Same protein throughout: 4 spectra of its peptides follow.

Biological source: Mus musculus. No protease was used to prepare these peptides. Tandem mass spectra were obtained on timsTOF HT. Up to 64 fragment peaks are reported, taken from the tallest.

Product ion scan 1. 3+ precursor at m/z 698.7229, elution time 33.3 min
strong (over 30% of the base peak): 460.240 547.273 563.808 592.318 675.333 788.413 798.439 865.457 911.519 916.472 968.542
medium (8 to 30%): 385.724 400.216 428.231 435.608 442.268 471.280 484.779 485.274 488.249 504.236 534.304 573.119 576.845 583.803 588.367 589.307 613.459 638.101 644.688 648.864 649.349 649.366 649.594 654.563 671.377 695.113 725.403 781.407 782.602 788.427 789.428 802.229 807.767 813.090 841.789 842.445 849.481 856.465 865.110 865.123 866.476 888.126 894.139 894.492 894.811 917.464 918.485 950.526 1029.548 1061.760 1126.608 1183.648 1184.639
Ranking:
#1 QEKVDVVLGPIQLQSPSKE (confidence 99%)
Explained peaks:
y4	460.240
y5	547.273
y6	675.333
y7	788.413
y8	916.472
y9	1029.548
y10	1126.608
y10++	563.808
y11++	592.318
y12++	648.864
b4	485.274
b7	798.439
b8	911.519
b9	968.542
b9++	484.779
b16++	866.476
y11-NH3++	583.803
b7-NH3	781.407
b8-NH3	894.492
b9-H2O	950.526
int(SPSK)	400.216
int(KVDV)	442.268

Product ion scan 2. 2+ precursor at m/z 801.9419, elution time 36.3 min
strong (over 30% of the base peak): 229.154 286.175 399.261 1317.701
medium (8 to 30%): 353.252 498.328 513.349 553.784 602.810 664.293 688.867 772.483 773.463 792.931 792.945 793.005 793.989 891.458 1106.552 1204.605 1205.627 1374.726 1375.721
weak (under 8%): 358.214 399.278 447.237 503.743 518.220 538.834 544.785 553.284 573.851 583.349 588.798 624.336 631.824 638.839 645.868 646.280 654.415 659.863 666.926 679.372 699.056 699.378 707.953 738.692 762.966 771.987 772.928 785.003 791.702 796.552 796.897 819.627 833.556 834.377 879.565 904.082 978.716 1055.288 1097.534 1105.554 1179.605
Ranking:
#1 VGSYQEKVDVVLGPI (confidence 99%)
Explained peaks:
y2	229.154
y3	286.175
y4	399.261
y5	498.328
b6	664.293
b8	891.458
b9++	503.743
b10	1105.554
b10++	553.284
b11	1204.605
b11++	602.810
b12	1317.701
b13	1374.726
b5-NH3	518.220
b6-H2O	646.280
prec-H2O++	792.931

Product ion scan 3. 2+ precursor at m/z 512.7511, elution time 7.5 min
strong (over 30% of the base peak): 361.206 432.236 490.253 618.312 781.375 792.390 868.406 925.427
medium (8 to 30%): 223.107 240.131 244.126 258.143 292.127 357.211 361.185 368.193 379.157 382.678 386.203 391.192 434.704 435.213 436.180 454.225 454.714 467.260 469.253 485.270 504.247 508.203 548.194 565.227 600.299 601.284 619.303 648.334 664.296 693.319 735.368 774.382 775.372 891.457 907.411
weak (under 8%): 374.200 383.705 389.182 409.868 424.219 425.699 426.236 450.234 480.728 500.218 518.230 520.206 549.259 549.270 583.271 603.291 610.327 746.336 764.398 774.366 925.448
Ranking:
#1 VGSYQEKVD (confidence 99%)
Explained peaks:
y3	361.206
y4	490.253
y5	618.312
y6	781.375
y6++	391.192
y7	868.406
y7++	434.704
y8	925.427
b3	244.126
b6	664.296
b7	792.390
b8	891.457
y5-H2O	600.299
y5-NH3	601.284
y6-NH3++	382.678
y7-H2O++	425.699
y8-H2O	907.411
b4-H2O	389.182
b5-NH3	518.230
b7-H2O	774.382
b7-NH3	775.372
a7	764.398
int(YQ)	292.127
int(EKV)	357.211
int(QEK-H2O)	368.193
int(QEK)	386.203
int(QEKV)	485.270
int(SYQE)	508.203
int(YQEK)	549.270

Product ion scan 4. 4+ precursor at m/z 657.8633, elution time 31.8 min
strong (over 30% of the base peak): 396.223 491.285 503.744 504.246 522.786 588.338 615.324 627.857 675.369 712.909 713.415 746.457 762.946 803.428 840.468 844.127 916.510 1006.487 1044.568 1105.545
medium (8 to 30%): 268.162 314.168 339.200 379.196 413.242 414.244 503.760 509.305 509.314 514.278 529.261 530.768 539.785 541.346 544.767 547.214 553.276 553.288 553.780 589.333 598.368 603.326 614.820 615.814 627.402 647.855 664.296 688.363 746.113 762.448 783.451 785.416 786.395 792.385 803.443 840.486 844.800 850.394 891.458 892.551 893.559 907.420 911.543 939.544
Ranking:
#1 VGSYQEKVDVVLGPIQLQSPSKEK (confidence 99%)
Explained peaks:
y4	491.285
y5	588.338
y6	675.369
y7	803.428
y8	916.510
y9	1044.568
y9++	522.786
y11++	627.857
y13++	712.909
y14++	762.448
b6	664.296
b7	792.385
b8	891.458
b9	1006.487
b9++	503.744
b10	1105.545
b10++	553.276
y7-H2O	785.416
y7-NH3	786.395
y9-NH3++	514.278
y12-NH3++	647.855
b10-NH3++	544.767
int(PIQ)	339.200
int(GPIQ)	396.223
int(VDVV)	413.242
b9++ M+1	504.246
b10++ M+1	553.780
y13++ M+1	713.415
y14++ M+1	762.946

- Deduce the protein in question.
  Scavenger receptor cysteine-rich domain-containing protein DMBT1 (Dmbt1, Q60997).